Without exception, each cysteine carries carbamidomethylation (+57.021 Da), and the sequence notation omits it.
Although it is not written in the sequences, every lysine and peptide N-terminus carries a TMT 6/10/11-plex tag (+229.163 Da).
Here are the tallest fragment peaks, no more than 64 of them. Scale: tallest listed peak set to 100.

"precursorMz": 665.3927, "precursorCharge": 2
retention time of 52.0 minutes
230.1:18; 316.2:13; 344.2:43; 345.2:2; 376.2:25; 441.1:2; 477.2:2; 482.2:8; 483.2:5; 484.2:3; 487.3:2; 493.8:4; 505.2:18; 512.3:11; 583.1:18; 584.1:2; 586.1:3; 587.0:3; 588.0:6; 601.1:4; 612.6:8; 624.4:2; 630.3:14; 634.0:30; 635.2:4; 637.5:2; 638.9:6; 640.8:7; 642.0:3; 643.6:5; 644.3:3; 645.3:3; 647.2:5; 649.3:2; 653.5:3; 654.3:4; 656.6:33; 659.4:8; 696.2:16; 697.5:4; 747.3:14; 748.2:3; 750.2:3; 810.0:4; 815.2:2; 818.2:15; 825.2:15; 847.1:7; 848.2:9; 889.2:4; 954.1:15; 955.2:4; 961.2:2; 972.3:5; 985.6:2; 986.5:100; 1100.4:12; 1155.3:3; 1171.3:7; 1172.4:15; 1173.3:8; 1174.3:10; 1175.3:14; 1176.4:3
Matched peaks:
316.2 a1
344.2 b1
376.2 y1
441.1 b2
505.2 y2
512.3 b3
583.1 b4
584.1 b4 13C
634.0 y3
656.6 precursor-H2O 2+
696.2 b5
747.3 y4
748.2 y4 13C
818.2 y5
825.2 b6
889.2 y6
954.1 b7
955.2 b7 13C
986.5 y7
Leading candidate: NPAAIEEK
Confidence: firm, 99%
Modified residues: only the fixed ones | Chemical formula: C53[13C]8H102N12[15N]2O18 | Theoretical neutral mass: 1328.7706 Da | Precursor error: +0.2 ppm | Bond coverage: 7 of 7 | Organism: Mus musculus | Observed mass: 1328.771 Da

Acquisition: In terms of species, the sample is from Mus musculus. Digestion of the proteins employed trypsin. The peptide ions were fragmented by CID. MS2 resolution: low (0.5 m/z tolerance).